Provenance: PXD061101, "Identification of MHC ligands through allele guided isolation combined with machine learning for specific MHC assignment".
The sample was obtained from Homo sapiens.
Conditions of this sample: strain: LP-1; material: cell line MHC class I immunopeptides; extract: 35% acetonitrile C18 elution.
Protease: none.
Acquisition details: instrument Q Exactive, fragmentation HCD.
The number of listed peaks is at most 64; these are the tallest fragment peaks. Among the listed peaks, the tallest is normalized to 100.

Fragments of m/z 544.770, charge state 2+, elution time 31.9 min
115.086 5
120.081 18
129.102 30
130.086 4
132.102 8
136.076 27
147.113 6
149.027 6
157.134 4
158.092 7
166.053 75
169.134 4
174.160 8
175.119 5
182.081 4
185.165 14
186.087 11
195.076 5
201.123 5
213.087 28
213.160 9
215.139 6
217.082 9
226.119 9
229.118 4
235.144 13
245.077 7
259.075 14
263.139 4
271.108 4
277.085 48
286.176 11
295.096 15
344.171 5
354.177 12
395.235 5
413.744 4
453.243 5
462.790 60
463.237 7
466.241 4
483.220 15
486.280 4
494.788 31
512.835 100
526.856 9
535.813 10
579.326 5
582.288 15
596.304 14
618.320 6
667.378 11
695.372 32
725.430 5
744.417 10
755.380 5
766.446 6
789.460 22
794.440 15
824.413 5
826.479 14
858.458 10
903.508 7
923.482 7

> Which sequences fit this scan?
VPQQELVEM[+15.9949] (prob. 0.99)

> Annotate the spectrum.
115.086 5 n/a
120.081 18 n/a
129.102 30 n/a
130.086 4 n/a
132.102 8 n/a
136.076 27 n/a
147.113 6 n/a
149.027 6 n/a
157.134 4 n/a
158.092 7 n/a
166.053 75 y1
169.134 4 a2
174.160 8 n/a
175.119 5 n/a
182.081 4 n/a
185.165 14 n/a
186.087 11 n/a
195.076 5 n/a
201.123 5 n/a
213.087 28 n/a
213.160 9 n/a
215.139 6 n/a
217.082 9 n/a
226.119 9 n/a
229.118 4 n/a
235.144 13 n/a
245.077 7 n/a
259.075 14 n/a
263.139 4 n/a
271.108 4 n/a
277.085 48 y2-H2O
286.176 11 n/a
295.096 15 y2
344.171 5 n/a
354.177 12 internal-PQQ
395.235 5 n/a
413.744 4 n/a
453.243 5 b4
462.790 60 n/a
463.237 7 n/a
466.241 4 n/a
483.220 15 internal-PQQE
486.280 4 n/a
494.788 31 n/a
512.835 100 n/a
526.856 9 n/a
535.813 10 n/a
579.326 5 n/a
582.288 15 b5
596.304 14 internal-PQQEL
618.320 6 n/a
667.378 11 a6
695.372 32 b6
725.430 5 n/a
744.417 10 n/a
755.380 5 n/a
766.446 6 a7
789.460 22 n/a
794.440 15 b7
824.413 5 n/a
826.479 14 n/a
858.458 10 n/a
903.508 7 n/a
923.482 7 b8
Likely also present: NANPLIYQR (2+, m/z 544.80): y1 175.12, b2 186.09, y3 466.24, y4 579.33, y6 789.46, y7 903.51